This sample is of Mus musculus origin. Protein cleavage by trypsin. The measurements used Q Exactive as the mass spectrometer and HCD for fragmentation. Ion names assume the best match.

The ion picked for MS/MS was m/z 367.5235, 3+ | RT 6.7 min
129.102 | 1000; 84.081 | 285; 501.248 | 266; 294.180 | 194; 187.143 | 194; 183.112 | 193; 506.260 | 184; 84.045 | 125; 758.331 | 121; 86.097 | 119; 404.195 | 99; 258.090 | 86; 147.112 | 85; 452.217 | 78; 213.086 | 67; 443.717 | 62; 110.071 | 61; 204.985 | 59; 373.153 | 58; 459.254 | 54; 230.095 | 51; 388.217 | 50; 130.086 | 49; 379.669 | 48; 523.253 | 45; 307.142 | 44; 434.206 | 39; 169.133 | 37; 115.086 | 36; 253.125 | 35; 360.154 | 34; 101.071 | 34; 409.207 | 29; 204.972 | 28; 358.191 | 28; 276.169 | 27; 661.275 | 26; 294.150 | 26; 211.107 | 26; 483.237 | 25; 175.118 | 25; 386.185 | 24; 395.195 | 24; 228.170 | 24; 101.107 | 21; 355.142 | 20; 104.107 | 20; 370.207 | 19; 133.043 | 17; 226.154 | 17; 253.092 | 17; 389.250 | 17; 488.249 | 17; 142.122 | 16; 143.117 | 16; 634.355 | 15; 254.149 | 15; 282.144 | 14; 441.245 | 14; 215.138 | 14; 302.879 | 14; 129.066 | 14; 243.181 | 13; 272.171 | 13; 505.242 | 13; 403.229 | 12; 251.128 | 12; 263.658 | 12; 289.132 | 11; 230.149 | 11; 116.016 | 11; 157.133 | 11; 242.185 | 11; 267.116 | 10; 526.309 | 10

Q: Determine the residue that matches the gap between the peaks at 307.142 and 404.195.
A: Measured gap 97.053 versus residue mass 97.053: a match to proline (P).

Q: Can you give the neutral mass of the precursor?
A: Subtract 1.00728 from the m/z and multiply the result by 3: 1099.549 Da.

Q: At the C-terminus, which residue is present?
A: The residue is lysine (K).

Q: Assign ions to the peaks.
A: 84.081: imm(K-NH3), 86.097: imm(L/I), 101.107: imm(K), 129.102: y1-H2O, 130.086: y1-NH3, 133.043: imm(C(cam)), 147.112: y1, 187.143: a2, 215.138: b2, 251.128: y4^2, 289.132: y2-H2O, 307.142: y2, 355.142: int(PC[Carbamidomethyl]P), 379.669: y6^2, 386.185: y3-H2O, 404.195: y3, 443.717: y7^2, 483.237: y4-H2O, 501.248: y4, 661.275: y5, 758.331: y6

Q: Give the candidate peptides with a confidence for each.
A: TIKPC[Carbamidomethyl]PPC[Carbamidomethyl]K (prob. 99%)